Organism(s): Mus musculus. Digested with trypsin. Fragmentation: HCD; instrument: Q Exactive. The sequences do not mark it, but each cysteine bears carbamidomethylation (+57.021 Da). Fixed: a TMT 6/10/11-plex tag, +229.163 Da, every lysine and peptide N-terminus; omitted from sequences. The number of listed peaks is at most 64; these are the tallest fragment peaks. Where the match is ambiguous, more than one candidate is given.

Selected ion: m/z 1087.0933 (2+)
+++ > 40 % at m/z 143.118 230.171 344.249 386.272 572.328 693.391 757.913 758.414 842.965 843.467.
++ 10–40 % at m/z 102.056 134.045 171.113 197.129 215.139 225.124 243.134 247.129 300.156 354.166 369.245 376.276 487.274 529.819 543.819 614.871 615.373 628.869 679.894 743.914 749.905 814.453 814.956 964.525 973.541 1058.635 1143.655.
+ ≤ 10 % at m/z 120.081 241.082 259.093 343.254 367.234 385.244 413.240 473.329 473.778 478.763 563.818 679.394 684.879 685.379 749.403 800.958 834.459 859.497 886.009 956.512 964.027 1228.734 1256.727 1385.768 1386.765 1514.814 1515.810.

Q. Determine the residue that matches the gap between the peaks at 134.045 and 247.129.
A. The separation is 113.084, consistent with leucine or isoleucine (L/I) at residue mass 113.084.

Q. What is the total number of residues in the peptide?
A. 17 residues in total.

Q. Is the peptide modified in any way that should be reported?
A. No.

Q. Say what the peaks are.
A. [(102.056, "immonium E"), (120.081, "immonium F"), (134.045, "y_1"), (230.171, "cleaved tag"), (247.129, "y_2"), (300.156, "int(GLE)"), (386.272, "b_1"), (413.240, "int(LGLE)"), (563.818, "b_8-NH3^2"), (572.328, "b_8^2"), (628.869, "b_9^2"), (684.879, "b_10-NH3^2"), (685.379, "b_10-NH3^2 isotope"), (693.391, "b_10^2"), (749.403, "b_11-NH3^2"), (749.905, "b_11-NH3^2 isotope"), (757.913, "b_11^2"), (758.414, "b_11^2 isotope"), (814.453, "b_12^2"), (814.956, "b_12^2 isotope"), (834.459, "b_13-NH3^2"), (842.965, "b_13^2"), (843.467, "b_13^2 isotope"), (859.497, "b_5"), (956.512, "b_6-NH3"), (964.027, "b_15^2"), (964.525, "b_15^2 isotope"), (973.541, "b_6"), (1143.655, "b_8"), (1228.734, "a_9"), (1256.727, "b_9"), (1385.768, "b_10"), (1386.765, "b_10 isotope"), (1514.814, "b_11"), (1515.810, "b_11 isotope")]

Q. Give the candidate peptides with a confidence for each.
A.
#1 RPFTQNLGLEELGIELD	firm, 99%